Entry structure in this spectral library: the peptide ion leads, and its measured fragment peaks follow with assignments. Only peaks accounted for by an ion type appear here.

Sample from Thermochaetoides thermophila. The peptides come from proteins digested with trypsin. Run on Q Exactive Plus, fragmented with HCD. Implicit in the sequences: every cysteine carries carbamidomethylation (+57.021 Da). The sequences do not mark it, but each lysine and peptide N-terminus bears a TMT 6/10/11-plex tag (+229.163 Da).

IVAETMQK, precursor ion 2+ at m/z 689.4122
pico 230.170 intens. 100 = whole tag
pico 315.258 intens. 35 = a1
pico 343.253 intens. 59 = b1
pico 376.275 intens. 33 = y1
pico 414.326 intens. 6 = a2
pico 442.321 intens. 33 = b2
pico 487.308 intens. 4 = y2-NH3
pico 504.333 intens. 20 = y2
pico 513.361 intens. 17 = b3
pico 614.406 intens. 4 = a4
pico 635.372 intens. 18 = y3
pico 642.402 intens. 30 = b4
pico 680.408 intens. 9 = precursor-H2O 2+
pico 680.904 intens. 13 = precursor-NH3 2+
pico 715.454 intens. 2 = a5
pico 725.437 intens. 4 = b5-H2O
pico 736.421 intens. 31 = y4
pico 743.449 intens. 22 = b5
pico 846.497 intens. 2 = a6
pico 847.449 intens. 2 = y5-H2O
pico 856.481 intens. 5 = b6-H2O
pico 865.466 intens. 21 = y5
pico 874.488 intens. 12 = b6
pico 936.501 intens. 49 = y6
pico 974.548 intens. 3 = a7
pico 1002.546 intens. 15 = b7
pico 1035.569 intens. 64 = y7
Confidence: 99%

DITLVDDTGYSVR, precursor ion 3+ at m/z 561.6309
pico 136.075 intens. 8 = immonium Y
pico 158.092 intens. 2 = y1-NH3
pico 175.119 intens. 10 = y1
pico 187.107 intens. 3 = internal-SV
pico 189.087 intens. 2 = internal-DT-CO
pico 203.066 intens. 2 = internal-DD-CO
pico 215.102 intens. 5 = internal-VD
pico 217.082 intens. 2 = internal-DT
pico 230.170 intens. 8 = whole tag
pico 231.061 intens. 4 = internal-DD
pico 257.160 intens. 2 = y2-NH3
pico 274.186 intens. 3 = y2
pico 308.123 intens. 2 = internal-GYS
pico 330.128 intens. 3 = internal-VDD
pico 344.192 intens. 3 = y3-NH3
pico 345.196 intens. 7 = b1
pico 361.218 intens. 12 = y3
pico 390.186 intens. 2 = y7-H2O 2+
pico 430.285 intens. 4 = a2
pico 458.280 intens. 15 = b2
pico 524.282 intens. 16 = y4
pico 531.333 intens. 3 = a3
pico 541.317 intens. 30 = b3-H2O
pico 559.328 intens. 74 = b3
pico 581.303 intens. 49 = y5
pico 644.418 intens. 13 = a4
pico 654.402 intens. 13 = b4-H2O
pico 664.334 intens. 2 = y6-H2O
pico 672.412 intens. 100 = b4
pico 682.351 intens. 40 = y6
pico 743.486 intens. 2 = a5
pico 771.482 intens. 14 = b5
pico 779.367 intens. 6 = y7-H2O
pico 797.378 intens. 25 = y7
pico 886.507 intens. 9 = b6
pico 894.394 intens. 15 = y8-H2O
pico 912.404 intens. 54 = y8
pico 993.465 intens. 4 = y9-H2O
pico 1001.535 intens. 7 = b7
pico 1011.472 intens. 8 = y9
pico 1159.604 intens. 2 = b9
Confidence: 99%